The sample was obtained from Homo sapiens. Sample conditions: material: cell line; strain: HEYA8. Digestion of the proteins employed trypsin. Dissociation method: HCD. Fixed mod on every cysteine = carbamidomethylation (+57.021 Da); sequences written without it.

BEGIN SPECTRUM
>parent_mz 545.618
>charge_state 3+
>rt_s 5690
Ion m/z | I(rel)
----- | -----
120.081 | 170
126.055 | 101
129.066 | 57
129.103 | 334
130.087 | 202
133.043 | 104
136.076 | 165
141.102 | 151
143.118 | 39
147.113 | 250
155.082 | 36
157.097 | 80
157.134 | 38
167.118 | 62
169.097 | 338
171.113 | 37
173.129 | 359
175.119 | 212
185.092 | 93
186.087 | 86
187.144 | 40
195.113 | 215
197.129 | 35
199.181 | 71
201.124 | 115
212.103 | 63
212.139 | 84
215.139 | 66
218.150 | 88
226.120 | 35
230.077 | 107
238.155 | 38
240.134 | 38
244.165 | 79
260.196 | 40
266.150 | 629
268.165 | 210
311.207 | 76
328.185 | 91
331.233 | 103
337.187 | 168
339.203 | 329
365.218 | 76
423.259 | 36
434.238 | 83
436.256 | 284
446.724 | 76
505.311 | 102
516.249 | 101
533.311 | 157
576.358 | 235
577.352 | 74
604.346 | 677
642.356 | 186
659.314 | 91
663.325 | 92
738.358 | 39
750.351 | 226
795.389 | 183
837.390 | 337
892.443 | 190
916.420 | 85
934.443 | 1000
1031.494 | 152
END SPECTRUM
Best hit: PAVAPPAPPSSSQLCR
How sure: 0.99
Formula: C70H115N21O22S; Share of listed intensity explained: 59%; Protein match: Zinc finger CCCH domain-containing protein 14 (ZC3H14, Q6PJT7); Location: 668-683; Order not fixed by the main ion series: P1-A2, S12-C15
Ions assigned: 133.043: Imm-C(cam); 141.102: a(2); 143.118: int AV-28; 157.097: int PS-28; 167.118: int PP-28; 169.097: b(2); 171.113: int AV; 175.119: y(1); 185.092: int PS; 195.113: int PP; 266.150: int APP; 268.165: b(3); 311.207: a(4); 337.187: int APPA; 339.203: b(4); 365.218: int VAPP; 436.256: b(5); 505.311: a(6); 516.249: y(9)^2+; 533.311: b(6); 604.346: b(7); 663.325: y(5); 750.351: y(6); 837.390: y(7); 934.443: y(8); 1031.494: y(9)